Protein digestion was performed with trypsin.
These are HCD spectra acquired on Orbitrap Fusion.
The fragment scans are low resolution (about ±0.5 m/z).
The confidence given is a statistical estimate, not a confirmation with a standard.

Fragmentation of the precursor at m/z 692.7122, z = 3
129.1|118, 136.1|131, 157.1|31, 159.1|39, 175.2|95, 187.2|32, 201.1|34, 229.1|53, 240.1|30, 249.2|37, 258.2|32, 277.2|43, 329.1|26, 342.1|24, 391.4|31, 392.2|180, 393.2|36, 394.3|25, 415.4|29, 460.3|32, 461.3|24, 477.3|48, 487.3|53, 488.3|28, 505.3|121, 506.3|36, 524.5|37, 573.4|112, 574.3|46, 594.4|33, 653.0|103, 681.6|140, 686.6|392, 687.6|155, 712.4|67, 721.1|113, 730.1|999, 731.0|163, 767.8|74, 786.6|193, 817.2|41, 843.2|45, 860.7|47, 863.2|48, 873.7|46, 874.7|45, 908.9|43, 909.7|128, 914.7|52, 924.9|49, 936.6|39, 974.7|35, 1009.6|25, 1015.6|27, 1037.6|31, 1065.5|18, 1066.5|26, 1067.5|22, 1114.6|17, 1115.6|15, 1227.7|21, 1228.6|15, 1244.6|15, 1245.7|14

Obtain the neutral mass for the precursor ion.
2075.115 Da, calculated as (m/z − 1.00728) × 3.

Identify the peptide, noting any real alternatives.
IDYLLPGPGLTHSPQPSKR, probability 0.99

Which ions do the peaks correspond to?
730.1: y14++
686.6: p-H2O+++
786.6: y15++ or b15-H2O++
392.2: b3+
681.6: y13++
136.1: imm. Y
505.3: b4+
721.1: y14-H2O++
653.0: y12++
175.2: y1+
712.4: y6+
229.1: b2+
477.3: a4+
843.2: y16++
936.6: y8+
506.3: b4+ isotope
393.2: b3+ isotope
201.1: a2+
157.1: y1-H2O+
1037.6: y9+

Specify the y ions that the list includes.
y1, y6, y8, y9, y12, y13, y14 and y16.